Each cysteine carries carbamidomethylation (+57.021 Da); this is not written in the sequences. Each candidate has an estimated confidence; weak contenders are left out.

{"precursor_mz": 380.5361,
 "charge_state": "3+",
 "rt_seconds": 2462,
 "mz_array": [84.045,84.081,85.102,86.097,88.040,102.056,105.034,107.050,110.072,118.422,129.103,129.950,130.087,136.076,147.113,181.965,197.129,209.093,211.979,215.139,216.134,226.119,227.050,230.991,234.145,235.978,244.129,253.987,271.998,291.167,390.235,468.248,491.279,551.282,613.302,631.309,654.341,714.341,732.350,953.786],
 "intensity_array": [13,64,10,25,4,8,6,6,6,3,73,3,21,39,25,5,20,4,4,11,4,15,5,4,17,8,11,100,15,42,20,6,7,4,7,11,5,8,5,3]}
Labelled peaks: 147.113 (y1); 234.145 (y2); 291.167 (y3); 390.235 (y4); 491.279 (y5); 654.341 (y6); 129.103 (y1-18); 130.087 (y1-17); 216.134 (y2-18); 468.248 (b4-18); 631.309 (b5-18); 732.350 (b6-18); 102.056 (a1); 215.139 (a2); 226.119 (int. VGS-18); 244.129 (int. VGS); 84.045 (imm(E-18)); 84.081 (imm(K-17)); 86.097 (imm(L/I)); 88.040 (imm(D)); 136.076 (imm(Y))
Candidate: ELDKYTVGSK (99%)
Modified residues: none
Molecular formula: C50H82N12O18
Calculated mass: 1138.5870 Da
Precursor error: -0.5 ppm
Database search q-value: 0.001
From protein: Uncharacterized protein (LtaPh_3535400, A0A640KU25)
Protein positions: 163-172
Residues the ladder does not order: E1-K4

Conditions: The study covers Leishmania tarentolae and Trypanosoma cruzi cruzi. Proteolytic enzyme: trypsin. Which instrument? Q Exactive.